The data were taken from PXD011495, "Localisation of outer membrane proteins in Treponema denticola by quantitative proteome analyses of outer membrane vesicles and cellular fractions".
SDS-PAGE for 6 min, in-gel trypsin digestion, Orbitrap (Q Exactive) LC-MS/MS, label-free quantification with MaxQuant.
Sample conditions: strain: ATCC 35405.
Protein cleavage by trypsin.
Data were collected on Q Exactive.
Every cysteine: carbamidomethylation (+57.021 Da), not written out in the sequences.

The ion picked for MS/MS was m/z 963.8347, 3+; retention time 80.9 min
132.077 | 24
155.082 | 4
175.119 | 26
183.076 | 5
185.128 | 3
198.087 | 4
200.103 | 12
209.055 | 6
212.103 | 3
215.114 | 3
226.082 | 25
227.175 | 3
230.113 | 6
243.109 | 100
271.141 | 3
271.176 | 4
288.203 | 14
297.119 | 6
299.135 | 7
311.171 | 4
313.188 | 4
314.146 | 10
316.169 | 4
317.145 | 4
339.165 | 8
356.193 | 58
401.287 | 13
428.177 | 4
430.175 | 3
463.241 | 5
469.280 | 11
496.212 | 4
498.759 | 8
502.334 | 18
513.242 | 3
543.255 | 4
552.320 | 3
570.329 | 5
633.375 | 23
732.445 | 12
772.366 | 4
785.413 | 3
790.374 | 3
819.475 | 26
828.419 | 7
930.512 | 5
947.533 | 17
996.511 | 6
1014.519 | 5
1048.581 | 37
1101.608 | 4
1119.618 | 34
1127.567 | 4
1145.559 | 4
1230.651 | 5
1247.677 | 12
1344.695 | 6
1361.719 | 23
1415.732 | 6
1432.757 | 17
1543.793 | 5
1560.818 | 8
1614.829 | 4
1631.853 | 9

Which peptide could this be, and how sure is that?
#1 NQILTQSGTAMLAQANQATQSVMTLLR | almost certain, 99%

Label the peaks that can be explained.
175.119 y1
288.203 y2
401.287 y3
502.334 y4
633.375 y5
732.445 y6
819.475 y7
947.533 y8
1048.581 y9
1119.618 y10
1247.677 y11
1361.719 y12
1432.757 y13
1560.818 y14
1631.853 y15
243.109 b2
356.193 b3
469.280 b4
570.329 b5
785.413 b7
1014.519 b10
1145.559 b11
271.176 y2-NH3
930.512 y8-NH3
1101.608 y10-H2O
1230.651 y11-NH3
1344.695 y12-NH3
1415.732 y13-NH3
1543.793 y14-NH3
1614.829 y15-NH3
226.082 b2-NH3
339.165 b3-NH3
996.511 b10-H2O
215.114 a2
185.128 int LA
200.103 int AQ
212.103 int TQ-H2O
227.175 int IL
230.113 int TQ
271.141 int AQA
299.135 int TQS-H2O
313.188 int LAQ
314.146 int QAN
316.169 int AML
317.145 int TQS

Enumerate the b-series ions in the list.
b2, b3, b4, b5, b7, b10 and b11.

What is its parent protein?
Flagellin (TDE_1004, Q73NZ6), residues 260 to 286.

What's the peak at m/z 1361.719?
Ion: y12. m/z: 1361.719. Corresponds to the last 12 residues (NQATQSVMTLLR), charge 1+.

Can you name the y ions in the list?
y1, y2, y3, y4, y5, y6, y7, y8, y9, y10, y11, y12, y13, y14 and y15.